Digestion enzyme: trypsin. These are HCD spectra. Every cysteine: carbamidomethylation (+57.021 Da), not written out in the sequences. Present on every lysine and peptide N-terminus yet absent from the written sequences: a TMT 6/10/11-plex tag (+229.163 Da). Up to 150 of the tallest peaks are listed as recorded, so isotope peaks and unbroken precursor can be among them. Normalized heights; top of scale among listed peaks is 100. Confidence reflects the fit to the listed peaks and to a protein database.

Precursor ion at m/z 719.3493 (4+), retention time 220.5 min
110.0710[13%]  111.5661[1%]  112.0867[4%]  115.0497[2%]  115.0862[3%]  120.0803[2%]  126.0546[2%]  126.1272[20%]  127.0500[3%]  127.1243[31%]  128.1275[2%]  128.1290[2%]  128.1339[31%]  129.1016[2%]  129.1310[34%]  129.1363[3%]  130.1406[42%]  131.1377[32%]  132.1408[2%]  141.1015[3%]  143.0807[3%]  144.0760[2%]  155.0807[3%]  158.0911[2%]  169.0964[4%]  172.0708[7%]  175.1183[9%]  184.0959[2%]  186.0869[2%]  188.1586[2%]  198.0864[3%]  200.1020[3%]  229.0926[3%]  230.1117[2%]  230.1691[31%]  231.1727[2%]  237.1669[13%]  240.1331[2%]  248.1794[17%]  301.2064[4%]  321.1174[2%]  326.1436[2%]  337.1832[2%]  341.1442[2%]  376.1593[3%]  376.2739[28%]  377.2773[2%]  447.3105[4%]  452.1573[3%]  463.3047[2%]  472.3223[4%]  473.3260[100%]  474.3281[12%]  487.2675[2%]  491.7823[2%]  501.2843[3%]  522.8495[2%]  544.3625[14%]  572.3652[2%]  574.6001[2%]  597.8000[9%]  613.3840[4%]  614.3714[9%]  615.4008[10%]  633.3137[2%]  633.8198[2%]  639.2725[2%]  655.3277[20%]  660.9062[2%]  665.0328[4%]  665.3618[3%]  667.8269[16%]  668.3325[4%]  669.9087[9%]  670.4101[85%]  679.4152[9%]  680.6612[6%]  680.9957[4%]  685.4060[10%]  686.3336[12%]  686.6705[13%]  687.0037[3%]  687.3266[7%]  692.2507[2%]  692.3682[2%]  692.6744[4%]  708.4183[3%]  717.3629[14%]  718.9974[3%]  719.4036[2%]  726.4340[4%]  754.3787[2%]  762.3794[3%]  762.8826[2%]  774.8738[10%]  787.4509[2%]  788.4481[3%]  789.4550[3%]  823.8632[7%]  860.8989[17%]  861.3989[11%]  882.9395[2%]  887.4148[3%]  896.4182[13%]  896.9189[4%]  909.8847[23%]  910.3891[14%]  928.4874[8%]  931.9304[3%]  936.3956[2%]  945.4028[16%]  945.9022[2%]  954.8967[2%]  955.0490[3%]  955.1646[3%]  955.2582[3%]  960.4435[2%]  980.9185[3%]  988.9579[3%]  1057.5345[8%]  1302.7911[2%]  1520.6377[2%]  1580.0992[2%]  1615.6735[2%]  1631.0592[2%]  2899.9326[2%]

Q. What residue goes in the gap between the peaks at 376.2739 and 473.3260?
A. The gap is 97.0521, which matches proline (P), residue mass 97.0528.

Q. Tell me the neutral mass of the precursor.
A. 2873.368 Da = 4 × (m/z − 1.00728).

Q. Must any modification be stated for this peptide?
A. Yes. Modification list: phosphorylation on S12.

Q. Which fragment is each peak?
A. y1 = 376.2739, y2 = 473.3260, y2++ = 237.1669, y3 = 544.3625, y4 = 615.4008, b1 = 301.2064, b3 = 501.2843, b4 = 614.3714, b5 = 685.4060, b8 = 928.4874, b9 = 1057.5345, b10++ = 597.8000, b11++ = 633.3137, b14++ = 823.8632, b16++ = 909.8847, b17++ = 945.4028, b18++ = 980.9185, y6-NH3 = 726.4340, b12-H3PO4++ = 667.8269, b13-H3PO4++ = 717.3629, b14-H3PO4++ = 774.8738, b16-H3PO4++ = 860.8989, b17-H3PO4++ = 896.4182, b17-H2O++ = 936.3956, b18-H3PO4++ = 931.9304, b19-H3PO4++ = 960.4435, b20-H3PO4++ = 988.9579, internal GG = 115.0497, internal AA-CO = 115.0862, internal AP-CO = 141.1015, internal AA = 143.0807, internal AP = 169.0964, internal GGG = 172.0708, internal AGG = 186.0869, internal AAG = 200.1020, internal GGGG = 229.0926, internal AAP = 240.1331, H immonium = 110.0710, intact tag = 230.1691, tag reporter = 126.1272, tag reporter = 127.1243, tag reporter = 128.1275, tag reporter = 128.1290, tag reporter = 128.1339, tag reporter = 129.1310, tag reporter = 129.1363, tag reporter = 130.1406, tag reporter = 131.1377, tag reporter isotope = 132.1408, intact tag isotope = 231.1727, y1 isotope = 377.2773, y2 isotope = 474.3281, b11++ isotope = 633.8198, b12-H3PO4++ isotope = 668.3325, b16-H3PO4++ isotope = 861.3989, b17-H3PO4++ isotope = 896.9189, b16++ isotope = 910.3891, b17++ isotope = 945.9022

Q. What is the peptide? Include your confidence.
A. {"AAELAAGDEHAS[Phospho]VDGDAAGGGGAAAPK": "99%"}

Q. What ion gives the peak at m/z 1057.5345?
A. m/z 1057.5345 is due to b9, that is, the first 9 residues (AAELAAGDE), charge 1+.

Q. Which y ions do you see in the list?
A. y1, y2, y3 and y4.

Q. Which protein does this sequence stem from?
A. PAS domain-containing protein (CHLRE_08g362100v5, A0A2K3DGM5), residues 2271 to 2297 (not unique: other genes encoding it, 1).